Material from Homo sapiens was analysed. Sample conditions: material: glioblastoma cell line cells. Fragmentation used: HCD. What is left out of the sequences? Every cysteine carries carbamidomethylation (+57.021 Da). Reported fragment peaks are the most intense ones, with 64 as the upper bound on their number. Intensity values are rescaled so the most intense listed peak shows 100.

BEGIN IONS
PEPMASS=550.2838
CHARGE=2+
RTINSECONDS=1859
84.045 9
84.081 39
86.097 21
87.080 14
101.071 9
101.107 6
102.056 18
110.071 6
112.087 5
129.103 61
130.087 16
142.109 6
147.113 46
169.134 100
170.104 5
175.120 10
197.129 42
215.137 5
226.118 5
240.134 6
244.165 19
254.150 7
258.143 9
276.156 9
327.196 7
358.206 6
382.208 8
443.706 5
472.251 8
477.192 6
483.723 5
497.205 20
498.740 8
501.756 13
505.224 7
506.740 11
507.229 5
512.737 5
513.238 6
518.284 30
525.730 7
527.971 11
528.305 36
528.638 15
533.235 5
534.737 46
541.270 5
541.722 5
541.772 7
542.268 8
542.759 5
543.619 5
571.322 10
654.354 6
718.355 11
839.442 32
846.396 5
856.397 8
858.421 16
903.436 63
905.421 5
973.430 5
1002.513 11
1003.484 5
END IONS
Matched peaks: 84.05 (imm. Q-NH3) | 84.08 (imm. K-NH3) | 101.07 (imm. Q) | 101.11 (imm. K) | 129.10 (y1-H2O) | 130.09 (y1-NH3) | 147.11 (y1) | 169.13 (a2) | 197.13 (b2) | 244.17 (y2) | 254.15 (b3) | 358.21 (y3) | 382.21 (b4) | 443.71 (y8-NH3^2+) | 472.25 (y4) | 501.76 (y9^2+) | 518.28 (parent-CH4SO^2+) | 541.27 (parent-H2O^2+) | 541.77 (parent-NH3^2+) | 571.32 (y5) | 654.35 (y6-CH4SO) | 718.36 (y6) | 839.44 (y8-CH4SO) | 856.40 (b8) | 903.44 (y8) | 1002.51 (y9)
Peptide: PVGQM[Oxidation]VNNPK
Match confidence: 99%
Close rivals: none
Mods: oxidation on M5
Chemical formula: C46H78N14O15S
Calculated mass: 1098.5492 Da
Precursor error: +3.5 ppm
Intensity explained: 60%
Bond coverage: 9 of 9
Protein: Exportin-2 (CSE1L, P55060)
Neutral mass: 1098.553 Da